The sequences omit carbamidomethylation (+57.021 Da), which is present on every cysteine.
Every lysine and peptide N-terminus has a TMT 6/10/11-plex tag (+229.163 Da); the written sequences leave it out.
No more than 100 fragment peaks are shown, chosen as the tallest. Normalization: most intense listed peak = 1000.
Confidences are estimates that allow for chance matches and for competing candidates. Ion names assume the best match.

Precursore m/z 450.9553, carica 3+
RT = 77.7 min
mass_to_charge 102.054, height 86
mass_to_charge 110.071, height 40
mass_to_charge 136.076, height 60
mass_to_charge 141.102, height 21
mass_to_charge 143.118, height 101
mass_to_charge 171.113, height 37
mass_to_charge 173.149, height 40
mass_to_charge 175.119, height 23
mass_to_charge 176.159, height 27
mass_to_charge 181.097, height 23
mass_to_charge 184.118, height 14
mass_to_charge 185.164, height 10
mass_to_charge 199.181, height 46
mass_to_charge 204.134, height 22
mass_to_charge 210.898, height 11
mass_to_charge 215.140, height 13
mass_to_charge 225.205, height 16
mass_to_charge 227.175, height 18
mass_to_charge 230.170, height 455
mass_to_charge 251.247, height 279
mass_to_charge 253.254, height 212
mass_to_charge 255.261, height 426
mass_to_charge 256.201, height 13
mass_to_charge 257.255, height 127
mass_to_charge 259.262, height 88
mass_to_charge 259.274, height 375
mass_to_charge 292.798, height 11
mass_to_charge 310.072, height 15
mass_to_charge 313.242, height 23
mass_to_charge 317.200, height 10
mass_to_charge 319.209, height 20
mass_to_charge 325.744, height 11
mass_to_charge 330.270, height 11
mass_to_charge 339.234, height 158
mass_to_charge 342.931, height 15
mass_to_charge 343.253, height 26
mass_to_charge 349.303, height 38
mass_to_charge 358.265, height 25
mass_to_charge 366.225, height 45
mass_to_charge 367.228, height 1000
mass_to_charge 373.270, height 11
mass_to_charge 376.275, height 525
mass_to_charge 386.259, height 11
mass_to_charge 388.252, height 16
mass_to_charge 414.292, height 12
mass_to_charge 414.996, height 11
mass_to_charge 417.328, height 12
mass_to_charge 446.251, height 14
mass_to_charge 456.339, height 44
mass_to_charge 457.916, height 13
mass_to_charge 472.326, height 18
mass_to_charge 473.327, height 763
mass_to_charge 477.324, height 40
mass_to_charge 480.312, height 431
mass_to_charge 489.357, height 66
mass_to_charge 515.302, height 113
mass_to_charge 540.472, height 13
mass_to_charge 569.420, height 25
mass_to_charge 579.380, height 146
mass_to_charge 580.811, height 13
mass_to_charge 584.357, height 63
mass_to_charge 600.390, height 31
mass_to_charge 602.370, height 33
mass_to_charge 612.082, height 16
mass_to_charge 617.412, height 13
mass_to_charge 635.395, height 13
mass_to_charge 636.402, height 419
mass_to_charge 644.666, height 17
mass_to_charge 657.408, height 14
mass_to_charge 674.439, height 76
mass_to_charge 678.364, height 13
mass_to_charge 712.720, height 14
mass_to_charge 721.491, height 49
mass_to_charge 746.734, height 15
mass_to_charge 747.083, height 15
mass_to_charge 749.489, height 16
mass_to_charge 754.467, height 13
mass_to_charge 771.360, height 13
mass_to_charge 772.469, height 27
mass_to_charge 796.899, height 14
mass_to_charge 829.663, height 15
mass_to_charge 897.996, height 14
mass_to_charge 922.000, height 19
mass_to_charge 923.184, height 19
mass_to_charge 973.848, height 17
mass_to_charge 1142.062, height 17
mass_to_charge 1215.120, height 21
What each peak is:
| m/z | ion |
|---|---|
| 376.28 | y1 |
| 473.33 | y2 |
| 602.37 | y3 |
| 772.47 | y5 |
| 367.23 | b1 |
| 184.12 | b1++ |
| 480.31 | b2 |
| 579.38 | b3 |
| 636.40 | b4 |
| 749.49 | b5 |
| 358.27 | y1-H2O |
| 584.36 | y3-H2O |
| 754.47 | y5-H2O |
| 339.23 | a1 |
| 721.49 | a5 |
| 143.12 | int GL-CO |
| 171.11 | int GL |
| 102.05 | immonium E |
| 110.07 | immonium H |
| 230.17 | cleaved tag |
Proposed peptides:
  HIVGLEPK, 99%
Elemental formula: C57[13C]8H109N13[15N]2O15
Cleavages seen: 7 of 7
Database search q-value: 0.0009
Source protein: N-acetyl-D-glucosamine kinase (MGAL_10B071973, A0A8B6CSN9)
Organism: Mytilus galloprovincialis
Neutral mass: 1349.844 Da

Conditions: Species: Mytilus galloprovincialis. Conditions of this sample: run type: fraction series; material: hemocytes; tmt mix: 5 control and 5 Vibrio splendidus infected pools; fraction: high pH fraction 6. Peptides were produced with trypsin as the protease. Spectrometer: LTQ Orbitrap Elite.